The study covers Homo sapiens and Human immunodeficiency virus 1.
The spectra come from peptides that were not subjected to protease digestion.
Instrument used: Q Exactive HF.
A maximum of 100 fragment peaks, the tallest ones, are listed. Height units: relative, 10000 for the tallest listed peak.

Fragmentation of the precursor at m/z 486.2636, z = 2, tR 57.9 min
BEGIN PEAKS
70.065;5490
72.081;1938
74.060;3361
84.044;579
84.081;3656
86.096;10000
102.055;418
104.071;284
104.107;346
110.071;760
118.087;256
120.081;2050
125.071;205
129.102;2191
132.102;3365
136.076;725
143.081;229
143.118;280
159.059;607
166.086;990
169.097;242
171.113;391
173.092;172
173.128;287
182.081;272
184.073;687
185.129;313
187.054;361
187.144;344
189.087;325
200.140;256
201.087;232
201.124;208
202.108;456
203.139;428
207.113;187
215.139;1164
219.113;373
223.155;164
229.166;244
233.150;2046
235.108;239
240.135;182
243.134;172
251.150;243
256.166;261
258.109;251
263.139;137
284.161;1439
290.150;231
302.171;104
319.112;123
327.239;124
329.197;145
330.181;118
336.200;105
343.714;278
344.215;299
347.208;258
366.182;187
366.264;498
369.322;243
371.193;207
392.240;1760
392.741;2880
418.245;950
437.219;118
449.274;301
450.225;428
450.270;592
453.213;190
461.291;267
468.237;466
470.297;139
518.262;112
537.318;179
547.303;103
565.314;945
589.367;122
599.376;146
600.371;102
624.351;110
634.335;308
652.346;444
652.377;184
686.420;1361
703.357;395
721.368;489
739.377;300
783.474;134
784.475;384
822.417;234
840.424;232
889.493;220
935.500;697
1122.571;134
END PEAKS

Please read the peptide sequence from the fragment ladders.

The 2+ precursor at m/z 486.2636 corresponds to a neutral mass of 970.513 Da.

b series from the N-terminal end, starting value H+ (1.007):
b2 200.140: +199.133 = a gap (could be A + K, in either order)
b3 347.208: +147.068 = F
b4 418.245: +71.037 = A
b5 565.314: +147.069 = F
b6 652.346: +87.032 = S
b7 739.377: +87.031 = S
b8 840.424: +101.047 = T
Delta (MH+ - H2O - last b): 113.09 = L/I

So far the sequence reads <199.133>FAFSSTL, with masses in place of the unread parts. Read L as L or I.

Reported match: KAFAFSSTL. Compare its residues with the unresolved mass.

KA weighs 199.132, for the gap of 199.133.
Total: 970.512 Da calculated, 970.513 Da from the precursor.

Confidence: confident, 99%
Fragment matches: y1 132.102, y2 233.150, b2 200.140, b3 347.208, b4 418.245, b5 565.314, b6 652.346, b7 739.377, b8 840.424, y2-18 215.139, y3-18 302.171, b3-18 329.197, b3-17 330.181, b5-18 547.303, b6-18 634.335, b7-18 721.368, b8-18 822.417, a5 537.318, a6 624.351, internal AFA 290.150, internal FAF 366.182, internal AFAF 437.219, internal FAFS 453.213, immonium T 74.060, immonium K-17 84.081, immonium L/I 86.096, immonium F 120.081